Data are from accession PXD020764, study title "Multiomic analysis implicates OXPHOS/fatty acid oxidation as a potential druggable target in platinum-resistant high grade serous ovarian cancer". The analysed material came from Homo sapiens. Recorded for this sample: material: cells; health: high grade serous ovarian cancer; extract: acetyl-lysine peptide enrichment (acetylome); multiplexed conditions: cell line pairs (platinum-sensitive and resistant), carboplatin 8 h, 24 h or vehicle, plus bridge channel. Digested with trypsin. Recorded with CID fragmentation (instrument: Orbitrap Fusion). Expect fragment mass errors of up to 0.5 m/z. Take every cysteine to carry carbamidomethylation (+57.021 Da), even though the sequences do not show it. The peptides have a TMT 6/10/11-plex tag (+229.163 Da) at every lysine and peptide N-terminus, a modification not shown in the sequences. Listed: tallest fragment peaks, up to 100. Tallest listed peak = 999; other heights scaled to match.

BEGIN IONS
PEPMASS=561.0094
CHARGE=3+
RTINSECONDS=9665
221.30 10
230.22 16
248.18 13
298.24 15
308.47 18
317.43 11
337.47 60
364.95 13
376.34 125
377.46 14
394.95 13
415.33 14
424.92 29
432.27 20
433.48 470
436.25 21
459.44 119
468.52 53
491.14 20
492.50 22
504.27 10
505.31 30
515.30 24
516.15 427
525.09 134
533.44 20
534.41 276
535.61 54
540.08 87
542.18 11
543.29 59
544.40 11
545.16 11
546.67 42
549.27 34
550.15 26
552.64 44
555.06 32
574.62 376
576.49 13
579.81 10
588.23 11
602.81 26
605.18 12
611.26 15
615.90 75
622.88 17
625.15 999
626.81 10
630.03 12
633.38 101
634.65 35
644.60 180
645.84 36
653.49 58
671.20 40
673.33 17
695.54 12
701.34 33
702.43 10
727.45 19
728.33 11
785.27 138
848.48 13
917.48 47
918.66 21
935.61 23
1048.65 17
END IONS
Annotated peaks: 376.34 y1, 433.48 y2, 534.41 y3, 633.38 y4, 701.34 b5, 424.92 b6^2, 935.61 b7, 468.52 b7^2, 525.09 b8^2, 574.62 b9^2, 625.15 b10^2, 653.49 b11^2, 917.48 b7-H2O, 459.44 b7-H2O^2, 516.15 b8-H2O^2, 615.90 b10-H2O^2, 644.60 b11-H2O^2, 377.46 y1 M+1, 702.43 b5 M+1, 918.66 b7-H2O M+1
What it could be:
1. AVMGIFSLVTGK: 99%
Monoisotopic mass: 1680.0050 Da
Matched intensity: 74%
Bond coverage: 7 of 11
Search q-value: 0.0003
Source protein: Glutamine-dependent NAD(+) synthetase (NADSYN1, Q6IA69)
Position in protein: 453-464
Species: Homo sapiens
Measured neutral mass: 1680.006 Da